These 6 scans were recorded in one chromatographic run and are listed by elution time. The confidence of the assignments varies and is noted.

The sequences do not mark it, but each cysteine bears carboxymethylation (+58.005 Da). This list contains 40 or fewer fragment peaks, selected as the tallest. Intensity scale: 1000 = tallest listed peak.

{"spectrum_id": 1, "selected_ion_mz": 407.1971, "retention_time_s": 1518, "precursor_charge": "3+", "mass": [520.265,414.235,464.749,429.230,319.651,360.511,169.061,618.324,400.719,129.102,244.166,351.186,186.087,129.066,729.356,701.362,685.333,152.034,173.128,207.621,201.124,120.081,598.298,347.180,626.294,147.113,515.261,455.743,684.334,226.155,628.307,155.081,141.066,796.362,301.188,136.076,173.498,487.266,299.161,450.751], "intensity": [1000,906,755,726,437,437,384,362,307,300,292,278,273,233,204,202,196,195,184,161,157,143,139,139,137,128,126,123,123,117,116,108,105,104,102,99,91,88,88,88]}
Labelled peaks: none
Proposed peptide: not identified

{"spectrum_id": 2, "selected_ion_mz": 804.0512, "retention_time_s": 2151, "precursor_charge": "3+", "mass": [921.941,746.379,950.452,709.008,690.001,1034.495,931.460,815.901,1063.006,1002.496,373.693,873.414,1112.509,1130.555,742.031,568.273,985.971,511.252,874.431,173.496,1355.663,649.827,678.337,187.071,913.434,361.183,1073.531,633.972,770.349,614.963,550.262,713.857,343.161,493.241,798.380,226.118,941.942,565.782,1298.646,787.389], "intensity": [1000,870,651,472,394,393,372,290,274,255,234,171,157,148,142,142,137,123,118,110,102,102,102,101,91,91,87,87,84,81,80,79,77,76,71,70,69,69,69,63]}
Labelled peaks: none
Proposed peptide: not identified

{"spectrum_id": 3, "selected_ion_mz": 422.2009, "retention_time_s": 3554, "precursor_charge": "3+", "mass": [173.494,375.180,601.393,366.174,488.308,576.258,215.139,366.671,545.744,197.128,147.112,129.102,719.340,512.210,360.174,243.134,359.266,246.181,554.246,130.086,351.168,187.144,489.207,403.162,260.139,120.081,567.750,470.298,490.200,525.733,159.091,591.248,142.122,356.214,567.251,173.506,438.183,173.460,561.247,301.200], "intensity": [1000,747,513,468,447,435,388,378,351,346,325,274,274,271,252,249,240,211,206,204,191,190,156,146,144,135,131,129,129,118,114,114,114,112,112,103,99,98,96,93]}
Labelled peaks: none
Proposed peptide: not identified

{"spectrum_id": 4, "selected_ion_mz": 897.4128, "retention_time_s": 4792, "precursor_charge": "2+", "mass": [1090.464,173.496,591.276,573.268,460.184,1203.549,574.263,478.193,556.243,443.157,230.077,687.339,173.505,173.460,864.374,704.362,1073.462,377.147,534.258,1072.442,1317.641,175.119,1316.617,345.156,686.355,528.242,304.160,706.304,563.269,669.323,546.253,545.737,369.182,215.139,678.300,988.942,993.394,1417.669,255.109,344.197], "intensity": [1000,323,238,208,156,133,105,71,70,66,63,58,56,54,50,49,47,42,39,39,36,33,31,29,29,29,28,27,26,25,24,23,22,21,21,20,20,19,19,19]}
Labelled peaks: none
Proposed peptide: unassigned

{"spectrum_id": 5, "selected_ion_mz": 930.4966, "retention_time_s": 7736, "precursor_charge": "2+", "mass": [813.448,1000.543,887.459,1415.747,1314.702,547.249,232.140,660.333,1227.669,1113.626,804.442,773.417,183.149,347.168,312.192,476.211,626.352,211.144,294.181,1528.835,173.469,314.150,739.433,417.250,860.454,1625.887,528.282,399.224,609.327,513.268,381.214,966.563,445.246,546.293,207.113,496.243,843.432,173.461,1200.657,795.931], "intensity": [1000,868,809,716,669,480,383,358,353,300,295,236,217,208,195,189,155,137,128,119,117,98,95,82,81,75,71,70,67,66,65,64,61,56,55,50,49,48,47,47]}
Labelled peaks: none
Proposed peptide: unassigned

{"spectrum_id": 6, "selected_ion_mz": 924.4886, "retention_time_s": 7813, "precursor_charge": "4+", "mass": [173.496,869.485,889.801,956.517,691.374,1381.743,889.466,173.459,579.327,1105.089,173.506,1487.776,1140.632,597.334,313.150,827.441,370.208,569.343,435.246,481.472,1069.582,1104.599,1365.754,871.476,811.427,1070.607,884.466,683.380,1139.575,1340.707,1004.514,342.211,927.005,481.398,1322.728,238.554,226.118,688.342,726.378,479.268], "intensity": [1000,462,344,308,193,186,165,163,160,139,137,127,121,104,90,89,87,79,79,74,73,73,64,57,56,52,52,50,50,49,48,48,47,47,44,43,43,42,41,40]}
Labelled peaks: none
Proposed peptide: no reliable match

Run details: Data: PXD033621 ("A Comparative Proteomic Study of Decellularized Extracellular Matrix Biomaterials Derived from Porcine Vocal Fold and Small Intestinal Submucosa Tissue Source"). The material is from Sus scrofa. Sample details: material: vocal fold; treatment: decellularized. enzyme=trypsin. MS/MS acquired on Orbitrap Fusion.